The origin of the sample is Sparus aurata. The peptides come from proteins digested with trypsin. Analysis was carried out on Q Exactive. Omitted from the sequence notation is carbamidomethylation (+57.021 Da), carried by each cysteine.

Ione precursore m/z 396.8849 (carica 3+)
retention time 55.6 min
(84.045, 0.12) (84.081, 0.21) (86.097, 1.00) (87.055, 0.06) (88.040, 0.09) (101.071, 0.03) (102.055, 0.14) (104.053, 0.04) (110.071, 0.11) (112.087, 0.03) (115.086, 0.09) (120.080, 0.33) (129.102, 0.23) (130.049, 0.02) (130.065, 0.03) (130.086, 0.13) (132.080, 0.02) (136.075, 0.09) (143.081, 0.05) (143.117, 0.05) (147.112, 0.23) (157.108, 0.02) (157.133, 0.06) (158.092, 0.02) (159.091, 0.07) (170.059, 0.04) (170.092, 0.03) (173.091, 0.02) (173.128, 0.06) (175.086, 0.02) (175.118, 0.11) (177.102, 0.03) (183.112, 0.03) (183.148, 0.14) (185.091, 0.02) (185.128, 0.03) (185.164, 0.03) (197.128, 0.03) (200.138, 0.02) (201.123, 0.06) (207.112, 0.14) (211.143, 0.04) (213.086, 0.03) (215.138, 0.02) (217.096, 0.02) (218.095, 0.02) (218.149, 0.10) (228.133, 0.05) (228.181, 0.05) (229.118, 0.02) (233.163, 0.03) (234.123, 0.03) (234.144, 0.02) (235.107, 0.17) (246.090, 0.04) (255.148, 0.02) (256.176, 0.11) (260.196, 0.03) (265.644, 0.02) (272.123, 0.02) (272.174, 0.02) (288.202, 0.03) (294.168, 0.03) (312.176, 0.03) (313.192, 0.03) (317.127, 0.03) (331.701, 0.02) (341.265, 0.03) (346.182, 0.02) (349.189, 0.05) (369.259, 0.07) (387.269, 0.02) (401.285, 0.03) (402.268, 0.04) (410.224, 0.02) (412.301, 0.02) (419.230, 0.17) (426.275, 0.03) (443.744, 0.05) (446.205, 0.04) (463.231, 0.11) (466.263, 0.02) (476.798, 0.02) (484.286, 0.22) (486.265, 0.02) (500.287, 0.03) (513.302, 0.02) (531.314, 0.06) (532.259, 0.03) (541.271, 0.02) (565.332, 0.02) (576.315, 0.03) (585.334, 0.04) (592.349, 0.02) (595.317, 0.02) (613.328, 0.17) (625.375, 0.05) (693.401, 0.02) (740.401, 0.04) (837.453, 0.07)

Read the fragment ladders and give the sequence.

With m/z 396.8849 and charge 3+, the precursor has a neutral mass of 1187.633 Da.

y ions, from the C-terminus, starting at water plus a proton (19.018):
y1 147.112: +128.094 = K
y2 218.149: +71.037 = A
y3 349.189: +131.040 = M
y4 463.231: +114.042 = N
y5 576.315: +113.084 = L/I
Delta mass, final y ion to intact peptide (MH+): 612.33 = unidentified residues

Series: b; read from: N-terminus; start: a proton (1.007):
b2 256.176: +255.169 = a gap that could be R + V
b3 369.259: +113.083 = L/I
b4 484.286: +115.027 = D
b5 613.328: +129.042 = E

These singly charged ions give only part of the sequence: [255.169]LDELNMAK. Leu and Ile weigh the same, so both are written L.

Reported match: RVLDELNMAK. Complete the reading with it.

RV weighs 255.170, for the gap of 255.169.
Peptide mass: 1187.633 Da (calculated).

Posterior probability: 99%
Peaks accounted for:
imm(E-H2O) 84.05
imm(K-NH3) 84.08
imm(L/I) 86.10
imm(N) 87.06
imm(D) 88.04
imm(E) 102.06
imm(M) 104.05
imm(R-NH3) 112.09
b2-NH3 2+ 120.08
y1-H2O 129.10
y1-NH3 130.09
y1 147.11
y2-H2O 200.14
y2-NH3 201.12
int. NM-CO 218.10
y2 218.15
int. LN 228.13
a2 228.18
int. LD 229.12
int. NM 246.09
b2 256.18
int. NMA 317.13
a3 341.27
y3 349.19
b3 369.26
y4-NH3 446.21
y4 463.23
b4 484.29
y5 576.32
a5 585.33
b5-H2O 595.32
b5 613.33